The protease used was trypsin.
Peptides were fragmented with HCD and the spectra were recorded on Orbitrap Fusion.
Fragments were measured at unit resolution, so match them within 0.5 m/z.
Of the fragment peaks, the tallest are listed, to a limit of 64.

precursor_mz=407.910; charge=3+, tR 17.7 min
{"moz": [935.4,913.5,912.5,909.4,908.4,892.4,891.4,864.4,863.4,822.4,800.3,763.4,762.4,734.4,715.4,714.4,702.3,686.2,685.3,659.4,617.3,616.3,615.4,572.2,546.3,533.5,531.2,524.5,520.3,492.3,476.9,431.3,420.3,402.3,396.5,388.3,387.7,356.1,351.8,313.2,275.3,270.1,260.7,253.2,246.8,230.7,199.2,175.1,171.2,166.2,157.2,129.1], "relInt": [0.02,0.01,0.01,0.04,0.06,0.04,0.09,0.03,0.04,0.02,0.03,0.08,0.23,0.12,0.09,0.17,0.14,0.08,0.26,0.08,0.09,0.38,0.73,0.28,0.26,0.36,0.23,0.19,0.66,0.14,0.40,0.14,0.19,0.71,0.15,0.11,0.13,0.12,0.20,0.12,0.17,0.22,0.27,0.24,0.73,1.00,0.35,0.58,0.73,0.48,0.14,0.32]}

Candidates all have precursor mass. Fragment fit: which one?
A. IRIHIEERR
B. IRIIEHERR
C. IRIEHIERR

Choice A (IRIHIEERR).

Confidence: very strong, 99%
Explained peaks: y3^2 230.7 | b4 520.3 | y1 175.1 | y2^2 166.2 | y7^2 476.9 | y4-NH3 572.2 | b4^2 260.7 | y5-NH3 685.3 | b2-NH3 253.2 | b6 762.4 | b2 270.1 | y5^2 351.8 | b8^2 524.5 | y6^2 420.3 | y5 702.3 | y2-H2O 313.2 | b7 891.4 | b6 isotope 763.4 | y5-NH3 isotope 686.2 | b7 isotope 892.4 | y6-NH3 822.4